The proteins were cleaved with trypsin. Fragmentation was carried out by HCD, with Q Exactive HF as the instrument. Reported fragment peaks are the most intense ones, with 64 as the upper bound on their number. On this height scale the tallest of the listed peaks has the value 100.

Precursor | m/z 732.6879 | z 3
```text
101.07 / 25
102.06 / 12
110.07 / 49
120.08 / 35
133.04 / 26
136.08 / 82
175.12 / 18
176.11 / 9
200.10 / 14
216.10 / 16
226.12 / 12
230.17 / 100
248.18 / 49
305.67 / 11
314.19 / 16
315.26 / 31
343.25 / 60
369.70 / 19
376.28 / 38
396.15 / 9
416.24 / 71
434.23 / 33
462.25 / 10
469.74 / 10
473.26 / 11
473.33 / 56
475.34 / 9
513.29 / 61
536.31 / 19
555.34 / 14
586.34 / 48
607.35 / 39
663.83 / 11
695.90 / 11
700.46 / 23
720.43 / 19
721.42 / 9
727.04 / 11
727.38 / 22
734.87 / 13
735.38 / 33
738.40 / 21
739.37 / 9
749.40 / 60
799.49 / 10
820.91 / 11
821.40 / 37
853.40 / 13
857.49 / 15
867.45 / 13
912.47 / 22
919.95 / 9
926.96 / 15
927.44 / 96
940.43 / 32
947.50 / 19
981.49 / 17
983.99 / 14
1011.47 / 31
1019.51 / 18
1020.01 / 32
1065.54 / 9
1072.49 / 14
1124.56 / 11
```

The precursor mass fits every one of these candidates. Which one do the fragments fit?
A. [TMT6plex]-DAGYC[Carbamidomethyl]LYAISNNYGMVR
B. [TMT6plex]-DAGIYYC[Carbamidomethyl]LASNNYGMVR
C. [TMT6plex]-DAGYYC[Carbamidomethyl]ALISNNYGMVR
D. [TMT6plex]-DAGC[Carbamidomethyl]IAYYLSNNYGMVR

Choice B, [TMT6plex]-DAGIYYC[Carbamidomethyl]LASNNYGMVR. Matched b and y ions per candidate: 8 for A, 12 for B, 6 for C and 6 for D.

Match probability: 99%
Fragment annotation: 133.04: immonium C(cam), 136.08: immonium Y, 175.12: y1, 230.17: whole tag, 416.24: b2, 462.25: y4, 473.26: b3, 586.34: b4, 749.40: b5, 853.40: y7, 912.47: b6, 940.43: y8, 1011.47: y9, 1072.49: b7, 1124.56: y10